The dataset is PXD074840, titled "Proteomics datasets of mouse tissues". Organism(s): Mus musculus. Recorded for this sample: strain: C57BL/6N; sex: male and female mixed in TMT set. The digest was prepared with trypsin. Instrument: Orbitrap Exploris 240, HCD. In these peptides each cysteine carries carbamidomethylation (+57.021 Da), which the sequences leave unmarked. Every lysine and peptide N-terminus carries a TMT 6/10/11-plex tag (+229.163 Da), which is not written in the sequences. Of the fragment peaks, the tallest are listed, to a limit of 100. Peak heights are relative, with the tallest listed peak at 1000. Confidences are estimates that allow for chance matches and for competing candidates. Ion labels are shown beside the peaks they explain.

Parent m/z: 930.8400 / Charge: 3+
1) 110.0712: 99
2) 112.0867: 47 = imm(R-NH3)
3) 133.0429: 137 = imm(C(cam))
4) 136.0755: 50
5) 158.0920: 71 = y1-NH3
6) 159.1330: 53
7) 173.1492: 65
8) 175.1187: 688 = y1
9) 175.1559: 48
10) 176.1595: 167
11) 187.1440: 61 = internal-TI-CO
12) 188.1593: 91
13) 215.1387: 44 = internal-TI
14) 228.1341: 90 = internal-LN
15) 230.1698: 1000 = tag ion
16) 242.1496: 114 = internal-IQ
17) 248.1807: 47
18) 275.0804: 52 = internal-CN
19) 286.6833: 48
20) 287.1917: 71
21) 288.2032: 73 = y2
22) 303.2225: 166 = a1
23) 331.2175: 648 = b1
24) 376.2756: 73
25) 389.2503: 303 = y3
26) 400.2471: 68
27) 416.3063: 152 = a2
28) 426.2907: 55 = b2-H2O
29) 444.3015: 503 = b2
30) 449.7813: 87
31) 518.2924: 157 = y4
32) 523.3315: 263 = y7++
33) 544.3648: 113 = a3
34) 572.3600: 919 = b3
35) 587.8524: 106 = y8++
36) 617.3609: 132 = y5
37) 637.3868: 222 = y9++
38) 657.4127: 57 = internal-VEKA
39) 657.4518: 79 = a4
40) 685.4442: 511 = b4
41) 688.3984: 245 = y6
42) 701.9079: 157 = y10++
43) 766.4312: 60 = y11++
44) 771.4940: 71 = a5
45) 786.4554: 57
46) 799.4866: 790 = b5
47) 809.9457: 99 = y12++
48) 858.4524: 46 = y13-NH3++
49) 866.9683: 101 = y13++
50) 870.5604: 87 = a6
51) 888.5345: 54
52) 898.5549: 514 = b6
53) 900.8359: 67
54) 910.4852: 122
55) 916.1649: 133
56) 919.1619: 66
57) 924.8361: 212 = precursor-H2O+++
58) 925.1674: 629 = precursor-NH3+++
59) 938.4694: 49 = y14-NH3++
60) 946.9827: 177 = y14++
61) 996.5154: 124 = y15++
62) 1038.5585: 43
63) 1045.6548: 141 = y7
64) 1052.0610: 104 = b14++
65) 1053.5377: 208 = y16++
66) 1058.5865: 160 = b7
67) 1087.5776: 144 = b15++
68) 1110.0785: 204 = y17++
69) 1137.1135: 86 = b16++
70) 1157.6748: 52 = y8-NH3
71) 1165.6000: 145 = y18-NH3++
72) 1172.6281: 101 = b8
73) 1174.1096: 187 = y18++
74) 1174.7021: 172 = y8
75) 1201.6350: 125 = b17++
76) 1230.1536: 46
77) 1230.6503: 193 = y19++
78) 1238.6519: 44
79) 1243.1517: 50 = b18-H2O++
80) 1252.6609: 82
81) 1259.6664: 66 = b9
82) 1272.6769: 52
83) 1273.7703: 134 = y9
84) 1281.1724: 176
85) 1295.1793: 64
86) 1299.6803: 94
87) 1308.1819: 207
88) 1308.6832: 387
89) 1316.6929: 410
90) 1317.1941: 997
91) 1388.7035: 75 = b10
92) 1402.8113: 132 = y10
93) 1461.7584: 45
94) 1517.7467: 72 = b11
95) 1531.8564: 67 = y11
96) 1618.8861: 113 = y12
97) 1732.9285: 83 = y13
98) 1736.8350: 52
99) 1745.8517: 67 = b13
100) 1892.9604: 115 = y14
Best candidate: TIQLNVCNSEEVEKAVETIR 99%
Modified residues: only the fixed ones
Formula: C113[13C]8H206N30[15N]2O40S
Monoisotopic mass: 2789.4999 Da
Mass error: -0.6 ppm
Bond coverage: 19 of 19
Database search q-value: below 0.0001
Protein's organism: Mus musculus
Residues whose order the peaks leave open: none